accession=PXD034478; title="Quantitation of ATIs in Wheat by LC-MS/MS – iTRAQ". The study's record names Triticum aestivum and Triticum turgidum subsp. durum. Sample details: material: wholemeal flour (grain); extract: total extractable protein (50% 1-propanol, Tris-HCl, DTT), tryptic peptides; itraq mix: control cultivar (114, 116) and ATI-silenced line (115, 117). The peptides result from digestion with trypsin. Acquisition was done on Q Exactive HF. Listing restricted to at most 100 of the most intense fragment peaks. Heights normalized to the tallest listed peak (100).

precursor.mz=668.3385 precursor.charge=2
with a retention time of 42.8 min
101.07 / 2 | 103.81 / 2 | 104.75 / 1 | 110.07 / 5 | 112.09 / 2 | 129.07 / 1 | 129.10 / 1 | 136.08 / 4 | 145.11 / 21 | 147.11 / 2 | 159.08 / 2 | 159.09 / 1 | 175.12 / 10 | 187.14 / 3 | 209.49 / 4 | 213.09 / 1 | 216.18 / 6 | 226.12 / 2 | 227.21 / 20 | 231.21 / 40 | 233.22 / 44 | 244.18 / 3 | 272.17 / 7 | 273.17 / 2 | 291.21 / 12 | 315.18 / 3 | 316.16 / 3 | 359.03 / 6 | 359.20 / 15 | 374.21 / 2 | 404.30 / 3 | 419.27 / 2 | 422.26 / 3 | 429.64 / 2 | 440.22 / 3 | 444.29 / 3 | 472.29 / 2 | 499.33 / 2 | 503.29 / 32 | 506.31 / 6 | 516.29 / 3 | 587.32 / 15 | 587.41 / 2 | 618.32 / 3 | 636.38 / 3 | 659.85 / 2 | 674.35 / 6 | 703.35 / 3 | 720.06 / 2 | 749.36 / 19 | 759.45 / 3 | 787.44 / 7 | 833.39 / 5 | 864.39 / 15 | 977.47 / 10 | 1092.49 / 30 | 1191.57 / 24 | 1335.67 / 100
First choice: [iTRAQ4plex]-VDIDMDGLGTR [near certain]
Mods: an iTRAQ 4-plex tag on the N-terminus
Chemical formula: C52[13C]3H94N15[15N]O20S
Monoisotopic mass: 1334.6622 Da
Mass error: +0.2 ppm
Explained intensity: 55%
Observed mass: 1334.662 Da
Residues whose order the peaks leave open: G7-T10
Annotated peaks: parent = 1335.67; y5 = 503.29; y10 = 1092.49; intact tag = 145.11; y7 = 749.36; b2 = 359.20; y8 = 864.39; b4 = 587.32; y9 = 977.47; y1 = 175.12; a1 = 216.18; b6 = 833.39; y6 = 618.32; b1 = 244.18; y3-H2O = 315.18; y3-NH3 = 316.16; a3 = 444.29; b3 = 472.29; R-NH3 immonium = 112.09